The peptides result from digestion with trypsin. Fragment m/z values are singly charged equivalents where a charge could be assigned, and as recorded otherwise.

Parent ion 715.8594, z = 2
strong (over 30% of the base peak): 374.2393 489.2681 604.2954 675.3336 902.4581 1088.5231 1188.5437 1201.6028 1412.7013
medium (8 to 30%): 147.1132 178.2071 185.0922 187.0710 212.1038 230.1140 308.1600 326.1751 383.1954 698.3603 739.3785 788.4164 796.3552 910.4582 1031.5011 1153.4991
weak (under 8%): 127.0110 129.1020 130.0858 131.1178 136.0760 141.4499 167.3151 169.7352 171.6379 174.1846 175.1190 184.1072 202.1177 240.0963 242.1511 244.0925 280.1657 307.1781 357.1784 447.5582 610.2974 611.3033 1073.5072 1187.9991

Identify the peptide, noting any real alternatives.
QTLGENIADN(deam)GGLK
Conf.: 99%

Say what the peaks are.
147.1132 = y1, 374.2393 = y4, 489.2681 = y5, 604.2954 = y6, 675.3336 = y7, 788.4164 = y8, 902.4581 = y9, 1031.5011 = y10, 1088.5231 = y11, 1201.6028 = y12, 230.1140 = b2, 129.1020 = y1-H2O, 130.0858 = y1-NH3, 212.1038 = b2-H2O, 326.1751 = b3-NH3, 383.1954 = b4-NH3, 202.1177 = a2, 187.0710 = internal-GE, 244.0925 = internal-EN, 357.1784 = internal-ENI

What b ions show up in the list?
b2.

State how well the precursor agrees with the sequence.
The m/z calculates to 715.8597, so the error is -0.4 ppm.

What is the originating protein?
Endothelin-converting enzyme homolog isoform X1 (LOC118280642, A0A9R0DJD4, Spodoptera frugiperda), residues 728 to 741; number of other genes with the same peptide: 2.

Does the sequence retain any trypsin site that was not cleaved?
Count: 0.